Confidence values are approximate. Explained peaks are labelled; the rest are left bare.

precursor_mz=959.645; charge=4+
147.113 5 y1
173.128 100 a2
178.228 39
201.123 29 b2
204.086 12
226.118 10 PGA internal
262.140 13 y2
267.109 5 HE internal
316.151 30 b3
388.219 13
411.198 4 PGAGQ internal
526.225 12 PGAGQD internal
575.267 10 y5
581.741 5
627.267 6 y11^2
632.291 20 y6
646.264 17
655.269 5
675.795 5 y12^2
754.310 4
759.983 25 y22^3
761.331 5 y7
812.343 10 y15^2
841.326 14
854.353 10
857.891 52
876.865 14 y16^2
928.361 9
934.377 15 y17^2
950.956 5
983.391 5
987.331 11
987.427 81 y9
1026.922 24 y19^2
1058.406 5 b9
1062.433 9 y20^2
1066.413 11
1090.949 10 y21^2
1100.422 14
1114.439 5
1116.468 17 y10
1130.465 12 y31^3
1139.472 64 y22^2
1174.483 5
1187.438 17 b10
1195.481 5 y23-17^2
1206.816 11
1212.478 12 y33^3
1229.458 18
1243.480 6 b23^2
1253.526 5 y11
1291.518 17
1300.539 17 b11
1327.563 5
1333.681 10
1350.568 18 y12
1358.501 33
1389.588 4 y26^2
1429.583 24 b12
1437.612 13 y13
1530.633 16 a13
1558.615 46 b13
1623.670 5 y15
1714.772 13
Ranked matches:
1) TVDMEETDHEIEEPGAGQDEGESPHEPEEGPSEDK (99%)
Modified residues: none | Formula: C155H231N41O71S | Cleavages seen: 24 of 34 | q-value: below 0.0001 | Neutral mass: 3834.551 Da | Residues whose order the peaks leave open: T1-V2, E5-H9, G17-Q18, G21-E22, P27-E28, P31-E33

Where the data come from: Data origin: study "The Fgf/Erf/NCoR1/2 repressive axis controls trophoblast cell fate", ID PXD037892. The sample was sourced from Mus musculus. Sample details: strain: TSGFP trophoblast stem cell line; material: trophoblast stem cells; genotype: Tbl1x-3xFlag overexpression; treatment: PD0325901; dose: 3 µM; extract: anti-FLAG co-immunoprecipitation of nuclear extract, on-bead digest; method: Orbitrap Fusion Lumos. Enzyme used for proteolysis: trypsin. Fragmentation was carried out by HCD.